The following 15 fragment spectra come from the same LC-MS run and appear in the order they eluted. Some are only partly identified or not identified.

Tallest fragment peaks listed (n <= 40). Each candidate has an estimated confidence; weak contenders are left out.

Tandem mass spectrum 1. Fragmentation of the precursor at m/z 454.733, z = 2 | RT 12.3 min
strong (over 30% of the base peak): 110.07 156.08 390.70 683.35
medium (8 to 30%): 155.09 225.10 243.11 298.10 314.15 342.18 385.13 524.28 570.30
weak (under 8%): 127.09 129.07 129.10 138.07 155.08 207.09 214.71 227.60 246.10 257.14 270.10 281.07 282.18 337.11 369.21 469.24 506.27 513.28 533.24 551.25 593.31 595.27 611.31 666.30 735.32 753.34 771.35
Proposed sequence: AGPP(+15.99)GPP(+15.99)GAR (35%)
Peak identities: 129.07 -> b2; 257.14 -> y5++; 342.18 -> y7++; 390.70 -> y8++; 513.28 -> y5; 570.30 -> y6; 683.35 -> y7

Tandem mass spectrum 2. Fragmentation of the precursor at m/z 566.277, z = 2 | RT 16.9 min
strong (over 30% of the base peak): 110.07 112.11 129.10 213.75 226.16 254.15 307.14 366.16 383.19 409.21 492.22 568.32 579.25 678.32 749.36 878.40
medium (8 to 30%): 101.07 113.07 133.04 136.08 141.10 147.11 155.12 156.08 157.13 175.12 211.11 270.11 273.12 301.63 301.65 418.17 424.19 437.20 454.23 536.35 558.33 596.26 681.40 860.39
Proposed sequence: (+26.02)-LNEAVSGQC(+57.02)K (90%)
Bonds covered: 7 of 9
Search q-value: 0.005
Protein: Fetuin-B (fetub.L, A0A1L8GA27)
Residues whose order the peaks leave open: L1-N2, G7-Q8
Peak identities: 101.07 -> immonium Q; 112.11 -> a1; 129.10 -> y1-H2O; 133.04 -> immonium C(cam); 147.11 -> y1; 226.16 -> a2; 254.15 -> b2; 273.12 -> internal SGQ; 307.14 -> y2; 366.16 -> b3-NH3; 383.19 -> b3; 418.17 -> y3-NH3; 437.20 -> b4-NH3; 454.23 -> b4; 492.22 -> y4; 579.25 -> y5; 678.32 -> y6; 749.36 -> y7; 860.39 -> y8-H2O; 878.40 -> y8

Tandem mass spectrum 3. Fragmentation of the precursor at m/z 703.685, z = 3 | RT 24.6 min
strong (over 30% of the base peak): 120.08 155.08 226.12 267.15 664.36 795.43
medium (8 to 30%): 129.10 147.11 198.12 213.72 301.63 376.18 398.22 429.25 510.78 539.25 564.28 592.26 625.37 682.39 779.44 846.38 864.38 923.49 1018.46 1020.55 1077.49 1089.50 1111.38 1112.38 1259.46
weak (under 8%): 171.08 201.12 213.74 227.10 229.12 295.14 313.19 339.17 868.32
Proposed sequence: GEGGPAGPP(+15.99)GAPGAPGAP(+15.99)GPVGPAGK (35%)
Peak identities: 129.10 -> y1-H2O; 147.11 -> y1; 226.12 -> internal GPA; 313.19 -> y7++; 339.17 -> internal AGPP(+15.99); 398.22 -> y9++; 429.25 -> y5; 510.78 -> y12++; 625.37 -> y7; 682.39 -> y8; 795.43 -> y9; 846.38 -> b11-H2O; 864.38 -> b11; 923.49 -> y11; 1018.46 -> b13; 1020.55 -> y12; 1089.50 -> b14

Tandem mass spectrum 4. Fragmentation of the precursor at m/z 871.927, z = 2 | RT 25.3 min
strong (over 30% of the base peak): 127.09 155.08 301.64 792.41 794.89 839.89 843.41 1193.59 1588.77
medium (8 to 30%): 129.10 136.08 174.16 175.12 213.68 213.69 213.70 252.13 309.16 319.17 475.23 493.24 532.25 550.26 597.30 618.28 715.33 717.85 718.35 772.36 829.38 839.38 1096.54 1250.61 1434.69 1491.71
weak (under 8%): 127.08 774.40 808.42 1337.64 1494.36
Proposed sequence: GPPGPSGPPGLGGPP(+15.99)GESGR (70%)
Peak identities: 127.09 -> a2; 155.08 -> b2; 175.12 -> y1; 252.13 -> b3; 309.16 -> b4; 319.17 -> y3; 475.23 -> b6-H2O; 493.24 -> b6; 532.25 -> b7-H2O; 550.26 -> b7; 597.30 -> y13++; 618.28 -> y6; 715.33 -> y7; 717.85 -> y16++; 772.36 -> y8; 794.89 -> y18++; 829.38 -> y9; 843.41 -> y19++; 1096.54 -> y12; 1193.59 -> y13; 1250.61 -> y14; 1337.64 -> y15; 1434.69 -> y16; 1491.71 -> y17; 1588.77 -> y18

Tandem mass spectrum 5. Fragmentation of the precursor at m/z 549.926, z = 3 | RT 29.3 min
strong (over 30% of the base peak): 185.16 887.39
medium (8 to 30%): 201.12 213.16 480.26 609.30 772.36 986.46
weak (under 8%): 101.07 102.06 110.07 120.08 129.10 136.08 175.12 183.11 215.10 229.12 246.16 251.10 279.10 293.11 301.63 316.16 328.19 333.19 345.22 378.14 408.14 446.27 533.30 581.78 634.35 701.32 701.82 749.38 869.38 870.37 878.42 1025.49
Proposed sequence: DLQEHFEDTSTGIR (99%)
Bonds covered: 10 of 13
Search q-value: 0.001
Residues whose order the peaks leave open: D1-L2, Q3-E4, G12-I13
Peak identities: 101.07 -> immonium Q; 102.06 -> immonium E; 110.07 -> immonium H; 120.08 -> immonium F; 175.12 -> y1; 201.12 -> a2; 229.12 -> b2; 345.22 -> y3; 446.27 -> y4; 533.30 -> y5; 581.78 -> y10++; 634.35 -> y6; 701.32 -> y12-H2O++; 701.82 -> y12-NH3++; 749.38 -> y7; 878.42 -> y8; 1025.49 -> y9

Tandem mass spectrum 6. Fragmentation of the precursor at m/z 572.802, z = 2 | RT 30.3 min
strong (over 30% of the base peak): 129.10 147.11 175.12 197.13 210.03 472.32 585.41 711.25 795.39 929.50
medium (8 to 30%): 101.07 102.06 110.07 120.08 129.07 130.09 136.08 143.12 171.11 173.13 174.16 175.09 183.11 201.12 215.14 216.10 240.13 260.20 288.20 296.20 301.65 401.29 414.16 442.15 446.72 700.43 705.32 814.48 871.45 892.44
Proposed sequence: TNDNDIALLR (99%)
Bonds covered: 8 of 9
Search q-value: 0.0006
Specificity: one end was not made by the enzyme
Residues whose order the peaks leave open: T1-N2
Peak identities: 175.12 -> y1; 216.10 -> b2; 288.20 -> y2; 401.29 -> y3; 472.32 -> y4; 585.41 -> y5; 700.43 -> y6; 814.48 -> y7; 929.50 -> y8

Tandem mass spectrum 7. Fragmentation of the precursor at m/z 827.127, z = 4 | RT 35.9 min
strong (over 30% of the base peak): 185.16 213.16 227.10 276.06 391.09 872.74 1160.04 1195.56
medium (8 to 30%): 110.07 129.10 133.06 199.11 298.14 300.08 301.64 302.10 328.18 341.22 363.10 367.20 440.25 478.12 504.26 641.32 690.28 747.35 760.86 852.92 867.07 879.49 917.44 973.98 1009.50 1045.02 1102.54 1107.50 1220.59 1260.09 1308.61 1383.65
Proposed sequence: IVDC(+57.02)DSPEAN(+0.98)DAALEALHYINTNHHHGYK (98%)
Bonds covered: 19 of 28
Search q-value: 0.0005
Residues whose order the peaks leave open: I1-V2, C4-S6, A16-L17, N21-H24, G27-K29
Peak identities: 110.07 -> immonium H; 129.10 -> y1-H2O; 185.16 -> a2; 199.11 -> internal PE-CO; 213.16 -> b2; 227.10 -> internal PE; 276.06 -> internal DC(+57.02); 298.14 -> internal PEA; 302.10 -> internal AN(+0.98)D; 328.18 -> b3; 363.10 -> internal C(+57.02)DS; 367.20 -> y3; 391.09 -> internal DC(+57.02)D; 478.12 -> internal DC(+57.02)DS; 504.26 -> y4; 641.32 -> y5; 690.28 -> b6; 760.86 -> y12++; 852.92 -> y14++; 872.74 -> y23+++; 917.44 -> y15++; 973.98 -> y16++; 1009.50 -> y17++; 1045.02 -> y18++; 1102.54 -> y19++; 1107.50 -> y9; 1160.04 -> y20++; 1195.56 -> y21++; 1220.59 -> y10; 1260.09 -> y22++; 1308.61 -> y23++; 1383.65 -> y11

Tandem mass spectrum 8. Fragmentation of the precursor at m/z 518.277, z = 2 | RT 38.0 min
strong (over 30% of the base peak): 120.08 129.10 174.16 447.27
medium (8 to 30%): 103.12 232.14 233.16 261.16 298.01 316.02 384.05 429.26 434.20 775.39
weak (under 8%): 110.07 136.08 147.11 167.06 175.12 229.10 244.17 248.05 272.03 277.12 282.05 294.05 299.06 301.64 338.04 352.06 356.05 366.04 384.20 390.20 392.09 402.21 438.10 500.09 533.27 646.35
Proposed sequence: LFELVSN(+0.98)GR (98%)
Bonds covered: 6 of 8
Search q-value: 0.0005
Residues whose order the peaks leave open: L1-F2, S6-N7
Peak identities: 120.08 -> immonium F; 175.12 -> y1; 232.14 -> y2; 233.16 -> a2; 261.16 -> b2; 390.20 -> b3; 434.20 -> y4; 533.27 -> y5; 646.35 -> y6; 775.39 -> y7

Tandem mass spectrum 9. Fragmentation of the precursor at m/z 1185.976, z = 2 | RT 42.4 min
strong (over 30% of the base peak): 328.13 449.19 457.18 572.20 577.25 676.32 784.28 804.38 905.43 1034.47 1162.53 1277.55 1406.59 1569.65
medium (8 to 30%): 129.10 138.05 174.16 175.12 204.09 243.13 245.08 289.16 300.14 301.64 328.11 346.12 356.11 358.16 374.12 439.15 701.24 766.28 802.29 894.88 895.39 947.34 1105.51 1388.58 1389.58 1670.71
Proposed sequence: C(+39.99)ALEDETYEDGAETQVQC(+57.02)NR (70%)
Peak identities: 175.12 -> y1; 243.13 -> internal LE; 245.08 -> internal ED; 289.16 -> y2; 300.14 -> a3; 328.11 -> internal DET-H2O; 328.13 -> b3; 346.12 -> internal DET; 356.11 -> internal EDE-H2O; 358.16 -> internal LED; 374.12 -> internal EDE; 449.19 -> y3; 457.18 -> b4; 572.20 -> b5; 577.25 -> y4; 676.32 -> y5; 701.24 -> b6; 784.28 -> b7-H2O; 802.29 -> b7; 804.38 -> y6; 905.43 -> y7; 947.34 -> b8-H2O; 1034.47 -> y8; 1105.51 -> y9; 1162.53 -> y10; 1277.55 -> y11; 1388.58 -> y12-H2O; 1389.58 -> y12-H2O isotope; 1406.59 -> y12; 1569.65 -> y13; 1670.71 -> y14

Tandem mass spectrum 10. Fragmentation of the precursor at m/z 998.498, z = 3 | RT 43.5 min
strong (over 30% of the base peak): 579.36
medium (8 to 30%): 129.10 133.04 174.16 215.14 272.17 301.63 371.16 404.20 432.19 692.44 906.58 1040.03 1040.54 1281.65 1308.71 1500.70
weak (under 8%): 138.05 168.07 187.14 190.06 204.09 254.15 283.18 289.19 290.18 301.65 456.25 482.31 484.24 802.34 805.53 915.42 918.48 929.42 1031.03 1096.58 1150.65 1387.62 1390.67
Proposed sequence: ITGC(+57.02)P(+15.99)AADIPGKEETEGTDETLIPPIPR (35%)
Peak identities: 133.04 -> immonium C(cam); 187.14 -> a2; 215.14 -> b2; 254.15 -> b3-H2O; 272.17 -> y2; 283.18 -> internal PGK; 290.18 -> y5++; 371.16 -> internal P(+15.99)AAD; 404.20 -> a4; 432.19 -> b4; 482.31 -> y4; 484.24 -> internal P(+15.99)AADI; 579.36 -> y5; 692.44 -> y6; 802.34 -> b8; 805.53 -> y7; 906.58 -> y8; 915.42 -> b9; 1031.03 -> y19-H2O++; 1040.03 -> y19++; 1040.54 -> y19++ isotope; 1096.58 -> y20++; 1150.65 -> y10; 1281.65 -> y24++; 1308.71 -> y12

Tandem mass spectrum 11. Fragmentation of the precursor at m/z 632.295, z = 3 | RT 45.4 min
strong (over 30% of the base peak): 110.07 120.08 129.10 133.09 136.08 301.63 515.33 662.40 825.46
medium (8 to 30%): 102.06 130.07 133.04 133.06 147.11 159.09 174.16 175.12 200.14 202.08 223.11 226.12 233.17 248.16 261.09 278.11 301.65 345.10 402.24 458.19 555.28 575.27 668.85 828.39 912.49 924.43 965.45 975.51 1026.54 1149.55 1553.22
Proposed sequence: DNDISSIPQDSLTEMTK as its M+1 isotope (85%)
Bonds covered: 6 of 16
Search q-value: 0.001
Protein: LRRNT domain-containing protein (XELAEV_18025287mg, A0A974D0J6)
Residues whose order the peaks leave open: D1-D3, S5-I7, P8-Q9, D10-M15
Peak identities: 102.06 -> immonium E; 129.10 -> y1-H2O; 147.11 -> y1; 202.08 -> a2; 248.16 -> y2; 345.10 -> b3; 458.19 -> b4; 575.27 -> y10++; 924.43 -> y8; 1149.55 -> y10

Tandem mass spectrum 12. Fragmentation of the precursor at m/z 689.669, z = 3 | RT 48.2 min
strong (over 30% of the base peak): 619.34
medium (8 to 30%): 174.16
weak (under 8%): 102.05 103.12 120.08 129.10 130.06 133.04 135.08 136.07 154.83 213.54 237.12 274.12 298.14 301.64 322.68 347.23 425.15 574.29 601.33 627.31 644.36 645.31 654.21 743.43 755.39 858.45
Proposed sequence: TYC(+57.02)IVTLENDDVPAELSK (90%)
Bonds covered: 5 of 17
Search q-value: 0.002
Residues whose order the peaks leave open: T1-C3, I4-D10, P13-E15, L16-K18
Peak identities: 102.05 -> immonium E; 129.10 -> y1-H2O; 133.04 -> immonium C(cam); 136.07 -> immonium Y; 237.12 -> a2; 322.68 -> y6++; 347.23 -> y3; 425.15 -> b3; 644.36 -> y6; 743.43 -> y7; 858.45 -> y8

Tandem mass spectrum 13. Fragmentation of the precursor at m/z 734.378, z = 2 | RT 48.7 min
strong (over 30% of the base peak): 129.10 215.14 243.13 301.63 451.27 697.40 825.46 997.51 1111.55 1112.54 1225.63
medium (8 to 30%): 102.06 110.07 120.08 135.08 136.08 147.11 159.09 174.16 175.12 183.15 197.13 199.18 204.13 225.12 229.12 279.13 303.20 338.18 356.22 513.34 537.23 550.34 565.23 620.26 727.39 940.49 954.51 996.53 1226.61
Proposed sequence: ELIDGN(+0.98)QFVLYR (98%)
Bonds covered: 10 of 11
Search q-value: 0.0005
Protein: T-kininogen 1 isoform X1 (kng1.S, A0A8J1KTU5)
Residues whose order the peaks leave open: E1-L2
Peak identities: 102.06 -> a1; 120.08 -> immonium F; 136.08 -> immonium Y; 175.12 -> y1; 215.14 -> a2; 225.12 -> b2-H2O; 229.12 -> internal ID; 243.13 -> b2; 338.18 -> y2; 356.22 -> b3; 451.27 -> y3; 550.34 -> y4; 697.40 -> y5; 825.46 -> y6; 940.49 -> y7; 997.51 -> y8; 1112.54 -> y9; 1225.63 -> y10

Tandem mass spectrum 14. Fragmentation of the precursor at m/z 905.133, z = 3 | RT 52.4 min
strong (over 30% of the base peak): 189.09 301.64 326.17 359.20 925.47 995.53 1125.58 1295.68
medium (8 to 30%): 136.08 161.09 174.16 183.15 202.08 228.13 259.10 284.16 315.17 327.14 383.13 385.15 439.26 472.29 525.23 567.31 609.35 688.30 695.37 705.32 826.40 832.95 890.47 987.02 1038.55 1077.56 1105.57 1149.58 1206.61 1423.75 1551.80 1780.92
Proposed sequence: TSLNSGYPIDLQQGISLGQMHLPSR as its M+1 isotope (99%)
Bonds covered: 14 of 24
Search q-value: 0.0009
Protein: Pentraxin family member (LOC108699569, A0A1L8FBP5)
Residues whose order the peaks leave open: T1-S2, L3-S5, G6-Y7, P8-I9, G14-I15, G18-M20, P23-R25
Peak identities: 136.08 -> immonium Y; 161.09 -> a2; 189.09 -> b2; 202.08 -> internal NS; 228.13 -> y4-NH3++; 259.10 -> internal NSG; 284.16 -> b3-H2O; 315.17 -> internal SLN; 326.17 -> internal PID; 359.20 -> y3; 439.26 -> internal PIDL; 472.29 -> y4; 567.31 -> internal PIDLQ; 609.35 -> y5; 695.37 -> internal PIDLQQ; 705.32 -> b7-H2O; 832.95 -> y15++; 890.47 -> y16++; 925.47 -> y8; 987.02 -> y18-NH3++; 995.53 -> y18++; 1038.55 -> y9; 1105.57 -> y20++; 1125.58 -> y10; 1295.68 -> y12; 1423.75 -> y13; 1551.80 -> y14

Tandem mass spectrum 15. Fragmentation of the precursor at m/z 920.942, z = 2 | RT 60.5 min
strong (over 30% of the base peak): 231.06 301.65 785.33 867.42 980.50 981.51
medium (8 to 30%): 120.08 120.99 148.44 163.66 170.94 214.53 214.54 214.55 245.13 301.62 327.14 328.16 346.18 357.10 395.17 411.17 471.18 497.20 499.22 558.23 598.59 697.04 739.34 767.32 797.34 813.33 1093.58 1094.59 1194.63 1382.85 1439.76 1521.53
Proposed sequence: DDGNPFTLLGSSDFNIK as its M+1 isotope (90%)
Bonds covered: 5 of 16
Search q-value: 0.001
Residues whose order the peaks leave open: G3-F6, G10-K17
Peak identities: 120.08 -> immonium F; 231.06 -> b2; 328.16 -> internal PFT-H2O; 346.18 -> internal PFT; 867.42 -> y8; 980.50 -> y9; 981.51 -> y9 isotope; 1093.58 -> y10; 1094.59 -> y10 isotope; 1194.63 -> y11

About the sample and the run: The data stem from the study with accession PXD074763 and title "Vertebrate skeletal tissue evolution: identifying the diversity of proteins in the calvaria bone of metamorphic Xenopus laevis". The sample analysed here came from Xenopus laevis. Conditions of this sample: material: calvaria bone (frontoparietal); time: stage NF60 (metamorphic tadpole). Enzyme used for proteolysis: trypsin. The spectra come from Q Exactive HF-X, and fragmentation was by HCD.